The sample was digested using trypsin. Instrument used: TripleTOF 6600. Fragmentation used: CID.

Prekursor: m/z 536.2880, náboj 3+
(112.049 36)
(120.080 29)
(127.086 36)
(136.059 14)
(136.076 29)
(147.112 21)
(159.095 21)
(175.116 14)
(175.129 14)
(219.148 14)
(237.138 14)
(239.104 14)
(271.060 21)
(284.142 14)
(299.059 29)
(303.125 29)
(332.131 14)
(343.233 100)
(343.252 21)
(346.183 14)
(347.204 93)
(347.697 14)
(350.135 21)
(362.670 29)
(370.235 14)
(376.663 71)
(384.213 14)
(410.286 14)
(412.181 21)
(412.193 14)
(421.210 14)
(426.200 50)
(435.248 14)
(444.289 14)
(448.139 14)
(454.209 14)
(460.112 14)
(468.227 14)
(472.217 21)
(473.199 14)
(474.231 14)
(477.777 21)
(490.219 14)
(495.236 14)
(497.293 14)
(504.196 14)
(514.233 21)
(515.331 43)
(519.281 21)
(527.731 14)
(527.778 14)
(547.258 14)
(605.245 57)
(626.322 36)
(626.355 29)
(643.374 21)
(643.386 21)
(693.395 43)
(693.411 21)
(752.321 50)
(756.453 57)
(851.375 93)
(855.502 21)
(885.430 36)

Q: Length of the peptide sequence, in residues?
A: Peptide length = 14 residues.

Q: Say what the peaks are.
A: 147.112 (y1), 343.233 (y3), 444.289 (y4), 643.374 (y6), 756.453 (y7), 490.219 (b4), 605.245 (b5), 303.125 (b5 2+), 752.321 (b6), 376.663 (b6 2+), 851.375 (b7), 426.200 (b7 2+), 626.355 (y6-NH3), 474.231 (b8-NH3 2+), 504.196 (int HNHD), 120.080 (F immonium)

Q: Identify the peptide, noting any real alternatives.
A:
* THNHDFVIQATPVK: almost certain, 99%

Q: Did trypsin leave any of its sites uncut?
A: There are none.

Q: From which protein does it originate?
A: Laccase (LOC115706969, A0A803NU65), residues 33 to 46; the same sequence is also encoded elsewhere (other genes: 1).

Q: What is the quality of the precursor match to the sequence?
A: Referenced to the computed m/z of 536.2827, the error is +9.8 ppm.